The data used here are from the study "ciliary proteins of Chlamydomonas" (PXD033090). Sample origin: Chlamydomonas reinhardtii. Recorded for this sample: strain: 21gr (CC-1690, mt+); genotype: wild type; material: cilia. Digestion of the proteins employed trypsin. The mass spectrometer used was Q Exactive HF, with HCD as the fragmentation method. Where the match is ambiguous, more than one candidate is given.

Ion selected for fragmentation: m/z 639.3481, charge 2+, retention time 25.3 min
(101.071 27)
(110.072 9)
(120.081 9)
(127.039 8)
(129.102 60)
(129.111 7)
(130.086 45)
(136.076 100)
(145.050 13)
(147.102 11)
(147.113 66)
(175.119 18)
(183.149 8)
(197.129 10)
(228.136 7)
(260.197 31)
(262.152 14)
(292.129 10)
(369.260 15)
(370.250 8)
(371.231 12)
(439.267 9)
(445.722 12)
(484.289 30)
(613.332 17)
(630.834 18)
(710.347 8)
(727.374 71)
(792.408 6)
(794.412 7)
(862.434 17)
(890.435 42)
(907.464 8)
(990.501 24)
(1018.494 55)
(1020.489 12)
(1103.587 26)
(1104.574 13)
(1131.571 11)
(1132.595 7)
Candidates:
  RIVDENYQIK - 99%
Modifications: none
Calculated monoisotopic mass: 1276.6776 Da
Matched intensity: 79%
Measured neutral mass: 1276.682 Da
Residues whose order the peaks leave open: R1-V3
Identified fragments: imm(Q) 101.071 | y1-18 129.102 | a1 129.111 | y1-17 130.086 | imm(Y) 136.076 | y1 147.113 | y2 260.197 | int YQ 292.129 | b3 369.260 | y3-17 371.231 | b7(2+) 445.722 | b4 484.289 | b5 613.332 | prec-17(2+) 630.834 | b6-17 710.347 | b6 727.374 | y6 794.412 | b7 890.435 | y8-18 990.501 | b8 1018.494 | y9-18 1103.587 | b9 1131.571